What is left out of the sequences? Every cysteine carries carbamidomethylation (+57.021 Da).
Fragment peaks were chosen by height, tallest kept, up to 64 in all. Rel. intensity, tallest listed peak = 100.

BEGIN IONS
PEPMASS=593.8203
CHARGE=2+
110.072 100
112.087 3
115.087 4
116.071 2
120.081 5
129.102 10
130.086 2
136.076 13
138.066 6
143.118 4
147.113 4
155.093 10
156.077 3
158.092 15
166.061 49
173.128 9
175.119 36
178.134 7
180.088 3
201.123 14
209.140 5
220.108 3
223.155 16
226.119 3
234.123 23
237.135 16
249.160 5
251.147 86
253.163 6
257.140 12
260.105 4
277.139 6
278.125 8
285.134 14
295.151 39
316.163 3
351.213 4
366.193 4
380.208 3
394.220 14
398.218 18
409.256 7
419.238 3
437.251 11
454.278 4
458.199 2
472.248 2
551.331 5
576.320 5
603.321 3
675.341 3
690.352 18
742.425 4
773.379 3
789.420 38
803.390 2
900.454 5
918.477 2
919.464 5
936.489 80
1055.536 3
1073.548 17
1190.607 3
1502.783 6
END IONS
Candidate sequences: {"IHFVSNNSLR": 0.99}
Mods: none
Molecular formula: C52H83N17O15
Calculated monoisotopic mass: 1185.6255 Da
Mass error: +0.5 ppm
Bonds covered: 6 of 9
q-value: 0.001
Observed mass: 1185.626 Da
What each peak is: [(175.119, "y1"), (603.321, "y5"), (690.352, "y6"), (789.420, "y7"), (936.489, "y8"), (1073.548, "y9"), (251.147, "b2"), (398.218, "b3"), (158.092, "y1-NH3"), (472.248, "y4-NH3"), (918.477, "y8-H2O"), (919.464, "y8-NH3"), (1055.536, "y9-H2O"), (380.208, "b3-H2O"), (223.155, "a2"), (173.128, "SL-CO internal"), (201.123, "SL internal"), (257.140, "HF-CO internal"), (285.134, "HF internal"), (110.072, "H immonium"), (112.087, "R-NH3 immonium"), (120.081, "F immonium")]

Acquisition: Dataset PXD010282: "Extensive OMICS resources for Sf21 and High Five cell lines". The study's record names Spodoptera frugiperda and Trichoplusia ni. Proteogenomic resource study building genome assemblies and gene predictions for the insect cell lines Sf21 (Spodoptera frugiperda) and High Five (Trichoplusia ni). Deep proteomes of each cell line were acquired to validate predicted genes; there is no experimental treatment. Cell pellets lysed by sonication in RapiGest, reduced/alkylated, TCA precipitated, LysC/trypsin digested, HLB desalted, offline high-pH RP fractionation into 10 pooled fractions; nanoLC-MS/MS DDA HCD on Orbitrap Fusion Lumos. Sample details: strain: Sf21; material: cells; extract: tryptic peptides, high pH reversed-phase prefractionated; method: MaxQuant Andromeda peak list, HCD FTMS. Protease used: trypsin. Fragments with a clear isotope pattern were recalculated as singly charged ions.